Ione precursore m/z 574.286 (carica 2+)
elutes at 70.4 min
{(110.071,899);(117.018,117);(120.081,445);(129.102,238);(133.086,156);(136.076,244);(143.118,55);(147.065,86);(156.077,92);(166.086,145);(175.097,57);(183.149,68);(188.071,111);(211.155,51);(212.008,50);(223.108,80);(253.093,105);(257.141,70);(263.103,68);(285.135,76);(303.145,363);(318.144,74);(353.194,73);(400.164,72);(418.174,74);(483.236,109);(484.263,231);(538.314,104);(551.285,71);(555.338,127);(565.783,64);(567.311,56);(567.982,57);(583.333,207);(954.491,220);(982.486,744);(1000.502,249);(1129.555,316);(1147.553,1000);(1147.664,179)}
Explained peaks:
166.086  y1
303.145  y2
418.174  y3
484.263  b4
583.333  b5
982.486  b8
285.135  y2-H2O
400.164  y3-H2O
353.194  b3-NH3
483.236  b8-NH3++
555.338  a5
954.491  a8
253.093  internal DH
263.103  internal FD
110.071  H immonium
120.081  F immonium
Leading candidate: RVNNVFDHF (prob. 0.99)
Modifications: none | Formula: C52H74N16O14 | Calculated mass: 1146.5570 Da | Matched intensity: 52% | Protein match: Tumor necrosis factor alpha-induced protein 8 (TNFAIP8, O95379) | Location: 154-162 | Protein's organism: Homo sapiens | Precursor neutral mass: 1146.557 Da

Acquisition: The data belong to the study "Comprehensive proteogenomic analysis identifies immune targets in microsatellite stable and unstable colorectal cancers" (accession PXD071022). The sample under study is from Homo sapiens. Sample conditions: material: primary tumor tissue (colon); clinical group: mucinous adenocarcinoma; extract: HLA class I peptides (W6/32 immunoprecipitation). Data were acquired on peptides that had not been treated with a protease. Spectra from Orbitrap Ascend.